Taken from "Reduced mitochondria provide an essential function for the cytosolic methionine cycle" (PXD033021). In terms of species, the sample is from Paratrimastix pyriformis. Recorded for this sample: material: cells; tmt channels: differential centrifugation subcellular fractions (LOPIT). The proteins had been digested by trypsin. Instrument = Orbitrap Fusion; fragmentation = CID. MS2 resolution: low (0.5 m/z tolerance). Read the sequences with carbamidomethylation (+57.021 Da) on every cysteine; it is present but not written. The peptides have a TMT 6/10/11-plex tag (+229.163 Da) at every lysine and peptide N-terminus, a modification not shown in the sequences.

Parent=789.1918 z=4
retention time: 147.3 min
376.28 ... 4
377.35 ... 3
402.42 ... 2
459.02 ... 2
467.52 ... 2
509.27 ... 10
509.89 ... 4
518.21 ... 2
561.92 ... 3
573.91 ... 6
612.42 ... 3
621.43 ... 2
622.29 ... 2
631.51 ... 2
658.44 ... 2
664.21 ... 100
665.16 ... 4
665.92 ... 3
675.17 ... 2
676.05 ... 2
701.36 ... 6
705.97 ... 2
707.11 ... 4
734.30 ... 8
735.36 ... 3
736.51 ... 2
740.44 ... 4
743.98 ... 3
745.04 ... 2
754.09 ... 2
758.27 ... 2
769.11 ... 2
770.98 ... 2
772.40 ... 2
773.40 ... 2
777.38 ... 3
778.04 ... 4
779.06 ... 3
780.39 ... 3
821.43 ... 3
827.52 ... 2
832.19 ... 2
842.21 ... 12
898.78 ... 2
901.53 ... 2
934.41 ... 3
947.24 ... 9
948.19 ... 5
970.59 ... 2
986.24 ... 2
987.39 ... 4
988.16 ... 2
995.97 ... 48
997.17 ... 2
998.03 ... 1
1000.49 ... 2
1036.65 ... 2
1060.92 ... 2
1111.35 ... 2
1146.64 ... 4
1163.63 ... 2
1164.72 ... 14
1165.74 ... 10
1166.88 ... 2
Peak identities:
ion	m/z
y1	376.28
y12²⁺	842.21
y14²⁺	947.24
y15²⁺	995.97
y15³⁺	664.21
b3	621.43
b4	734.30
b5	821.43
b6	934.41
b8	1164.72
b8-H2O	1146.64
b4 iso1	735.36
b8 iso1	1165.74
Shortlist:
1. DIYISLTQ(deam)PPLPAIPFHFRPDEK (90%)
Modifications: deamidation on Q8
Matched intensity: 62%
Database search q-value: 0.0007
From protein: EXPERA domain-containing protein (PAPYR_5629, A0ABQ8UPM5)
Position in protein: 46-68
Protein's organism: Paratrimastix pyriformis
Measured neutral mass: 3152.738 Da
Order taken from the database: D1-Y3, T7-Q8, P10-L11, P12-E22